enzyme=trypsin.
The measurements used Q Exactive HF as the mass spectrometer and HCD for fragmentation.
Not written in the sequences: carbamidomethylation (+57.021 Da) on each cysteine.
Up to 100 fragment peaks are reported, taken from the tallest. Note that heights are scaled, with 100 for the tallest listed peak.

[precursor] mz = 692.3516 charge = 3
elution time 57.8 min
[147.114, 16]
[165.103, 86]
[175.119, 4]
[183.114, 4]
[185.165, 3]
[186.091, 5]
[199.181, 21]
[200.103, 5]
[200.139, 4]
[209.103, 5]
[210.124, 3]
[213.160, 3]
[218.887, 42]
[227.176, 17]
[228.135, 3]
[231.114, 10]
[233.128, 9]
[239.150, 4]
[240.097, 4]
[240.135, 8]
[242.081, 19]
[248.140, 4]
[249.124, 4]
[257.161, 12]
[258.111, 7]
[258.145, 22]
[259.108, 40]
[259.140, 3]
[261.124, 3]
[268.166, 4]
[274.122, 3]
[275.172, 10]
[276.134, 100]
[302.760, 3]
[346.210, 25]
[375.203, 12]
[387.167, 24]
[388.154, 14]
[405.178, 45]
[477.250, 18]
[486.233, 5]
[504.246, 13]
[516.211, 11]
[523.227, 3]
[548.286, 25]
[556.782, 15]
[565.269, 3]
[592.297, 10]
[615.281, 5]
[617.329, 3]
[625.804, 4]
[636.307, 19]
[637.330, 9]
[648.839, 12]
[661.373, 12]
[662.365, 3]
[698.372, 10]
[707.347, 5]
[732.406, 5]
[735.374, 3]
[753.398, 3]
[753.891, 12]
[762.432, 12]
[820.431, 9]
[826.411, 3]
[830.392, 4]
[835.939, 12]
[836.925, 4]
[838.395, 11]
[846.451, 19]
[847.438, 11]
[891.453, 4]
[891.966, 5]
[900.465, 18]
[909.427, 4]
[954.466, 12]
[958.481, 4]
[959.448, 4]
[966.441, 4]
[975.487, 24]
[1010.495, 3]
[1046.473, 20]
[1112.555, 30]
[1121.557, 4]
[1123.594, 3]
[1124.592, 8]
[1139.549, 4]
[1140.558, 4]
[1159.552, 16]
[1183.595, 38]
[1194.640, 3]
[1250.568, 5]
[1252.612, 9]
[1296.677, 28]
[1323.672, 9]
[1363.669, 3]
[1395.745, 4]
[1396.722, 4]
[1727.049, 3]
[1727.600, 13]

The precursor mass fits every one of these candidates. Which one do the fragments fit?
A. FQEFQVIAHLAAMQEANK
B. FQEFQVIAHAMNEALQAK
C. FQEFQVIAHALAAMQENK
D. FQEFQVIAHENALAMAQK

D
The number of matched b and y ions is 14 for A, 15 for B, 14 for C and 21 for D.

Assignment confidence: confident
Fragment assignments:
* 276.134 = b2
* 405.178 = b3
* 259.108 = b2-NH3
* 1183.595 = y11
* 1112.555 = y10
* 1296.677 = y12
* 548.286 = y5
* 346.210 = y3
* 387.167 = b3-H2O
* 975.487 = y9
* 258.145 = y2-NH3
* 846.451 = y8
* 477.250 = y4
* 900.465 = y16++
* 147.114 = y1
* 556.782 = y10++
* 388.154 = b3-NH3
* 504.246 = int(EFQV)
* 375.203 = int(FQV)
* 835.939 = y15++
* 648.839 = y12++
* 257.161 = y2-H2O
* 661.373 = y6
* 753.891 = y14-NH3++
* 275.172 = y2
* 592.297 = y11++
* 698.372 = y13++
* 258.111 = int(QE)
* 732.406 = y7
* 200.103 = int(AQ)
* 209.103 = int(AH)
* 200.139 = int(QV-CO)
* 248.140 = a2
* 891.453 = y16-H2O++
* 240.097 = int(QE-H2O)
* 1395.745 = y13
* 185.165 = int(VI-CO)
* 228.135 = int(QV)
* 274.122 = int(AMA)
* 753.398 = y14-H2O++
* 213.160 = int(VI)